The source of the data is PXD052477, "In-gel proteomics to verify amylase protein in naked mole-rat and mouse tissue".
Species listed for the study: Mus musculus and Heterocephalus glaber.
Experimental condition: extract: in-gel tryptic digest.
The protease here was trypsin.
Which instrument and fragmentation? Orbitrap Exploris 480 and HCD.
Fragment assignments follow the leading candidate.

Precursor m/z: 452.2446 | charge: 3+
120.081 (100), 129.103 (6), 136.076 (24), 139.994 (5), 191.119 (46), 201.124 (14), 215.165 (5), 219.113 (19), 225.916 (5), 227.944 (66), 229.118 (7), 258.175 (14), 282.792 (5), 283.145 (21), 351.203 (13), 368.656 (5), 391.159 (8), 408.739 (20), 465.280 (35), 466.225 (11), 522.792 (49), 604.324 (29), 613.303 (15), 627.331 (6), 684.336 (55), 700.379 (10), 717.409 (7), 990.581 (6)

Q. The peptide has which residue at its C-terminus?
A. R, that is, arginine.

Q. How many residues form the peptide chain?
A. 11 residues.

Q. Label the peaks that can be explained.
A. y4++ at 258.175 | y6 at 717.409 | y7++ at 408.739 | y8++ at 465.280 | y9++ at 522.792 | y10++ at 604.324 | y6-NH3 at 700.379 | a2 at 283.145 | int(DL-CO) at 201.124 | int(DL) at 229.118 | F immonium at 120.081 | Y immonium at 136.076

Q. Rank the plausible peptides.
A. FYDLVSDLRAR [firm]

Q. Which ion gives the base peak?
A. Peak m/z 120.081 -> F immonium: the immonium ion of phenylalanine.

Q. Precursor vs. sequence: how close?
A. A theoretical m/z of 452.2420 puts the error at +5.8 ppm.